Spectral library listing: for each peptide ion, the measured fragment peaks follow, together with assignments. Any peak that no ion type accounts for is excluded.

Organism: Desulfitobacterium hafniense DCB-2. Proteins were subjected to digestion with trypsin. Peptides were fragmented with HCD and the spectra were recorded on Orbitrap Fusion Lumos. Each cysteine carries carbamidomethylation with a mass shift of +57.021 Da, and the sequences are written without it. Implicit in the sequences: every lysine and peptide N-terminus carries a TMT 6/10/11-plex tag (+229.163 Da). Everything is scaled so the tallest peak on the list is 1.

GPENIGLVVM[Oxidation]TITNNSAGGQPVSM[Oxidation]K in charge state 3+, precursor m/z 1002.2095
mass=169.135;height=0.10 internal PV-CO
mass=187.146;height=0.05 internal TI-CO
mass=197.130;height=0.04 internal PV
mass=202.084;height=0.03 internal NS
mass=215.141;height=0.04 internal TI
mass=216.100;height=0.04 internal TN
mass=229.095;height=0.03 internal NN
mass=230.172;height=0.20 tag ion
mass=231.082;height=0.12 internal M[Oxidation]T-H2O
mass=243.111;height=0.03 internal GGQ
mass=247.113;height=0.06 internal VM[Oxidation]
mass=249.093;height=0.07 internal M[Oxidation]T
mass=287.194;height=0.05 b1
mass=330.151;height=0.10 internal VM[Oxidation]T-H2O
mass=346.183;height=0.03 internal VVM[Oxidation]
mass=348.162;height=0.05 internal VM[Oxidation]T
mass=376.279;height=0.22 y1
mass=403.740;height=0.06 y5++
mass=459.317;height=0.13 y2-CH4SO
mass=505.303;height=0.09 y2-H2O
mass=513.292;height=0.12 b3
mass=523.316;height=0.05 y2
mass=546.350;height=0.41 y3-CH4SO
mass=599.340;height=0.04 a4
mass=610.349;height=0.22 y3
mass=627.336;height=0.36 b4
mass=645.420;height=0.05 y4-CH4SO
mass=709.418;height=0.03 y4
mass=712.425;height=0.14 a5
mass=740.421;height=0.24 b5
mass=742.473;height=0.81 y5-CH4SO
mass=797.443;height=0.76 b6
mass=806.472;height=0.39 y5
mass=870.534;height=0.03 y6-CH4SO
mass=882.533;height=0.25 a7
mass=910.528;height=1.00 b7
mass=927.554;height=0.09 y7-CH4SO
mass=981.602;height=0.12 a8
mass=984.576;height=0.23 y8-CH4SO
mass=991.555;height=0.05 y7
mass=1009.597;height=0.87 b8
mass=1048.575;height=0.10 y8
mass=1055.614;height=0.13 y9-CH4SO
mass=1080.671;height=0.06 a9
mass=1108.666;height=0.45 b9
mass=1119.613;height=0.05 y9
mass=1142.647;height=0.09 y10-CH4SO
mass=1191.704;height=0.08 b10-CH4SO
mass=1255.702;height=0.08 b10
mass=1256.700;height=0.09 b10 M+1
mass=1292.752;height=0.05 b11-CH4SO
mass=1338.739;height=0.03 b11-H2O
mass=1356.750;height=0.06 b11
mass=1471.782;height=0.04 y13-CH4SO
Reliability: 0.99

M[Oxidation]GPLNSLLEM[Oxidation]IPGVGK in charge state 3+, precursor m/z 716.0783
mass=155.083;height=0.10 internal GP
mass=230.172;height=0.12 tag ion
mass=243.136;height=0.05 internal LE
mass=254.152;height=0.03 internal PGV
mass=259.077;height=0.04 internal EM[Oxidation]-H2O
mass=277.087;height=0.06 internal EM[Oxidation]
mass=343.727;height=0.08 y5++
mass=372.162;height=0.04 internal LEM[Oxidation]-H2O
mass=376.279;height=0.07 y1
mass=377.209;height=0.02 b1
mass=390.173;height=0.04 internal LEM[Oxidation]
mass=433.301;height=0.31 y2
mass=434.231;height=0.04 b2
mass=532.370;height=0.11 y3
mass=580.371;height=0.03 b4-CH4SO
mass=589.392;height=0.22 y4
mass=616.376;height=0.02 a4
mass=644.369;height=0.08 b4
mass=686.446;height=1.00 y5
mass=694.415;height=0.05 b5-CH4SO
mass=758.413;height=0.11 b5
mass=781.447;height=0.09 b6-CH4SO
mass=799.531;height=0.04 y6
mass=827.435;height=0.18 b6-H2O
mass=845.446;height=0.27 b6
mass=894.532;height=0.11 b7-CH4SO
mass=930.534;height=0.04 a7
mass=940.520;height=0.03 b7-H2O
mass=941.508;height=0.02 b7-NH3
mass=958.531;height=0.33 b7
mass=1007.617;height=0.05 b8-CH4SO
mass=1011.611;height=0.02 y8-CH4SO
mass=1043.624;height=0.02 a8
mass=1071.616;height=0.09 b8
mass=1136.661;height=0.10 b9-CH4SO
mass=1200.660;height=0.08 b9
mass=1283.698;height=0.05 b10-CH4SO
mass=1347.697;height=0.04 b10
Reliability: 0.99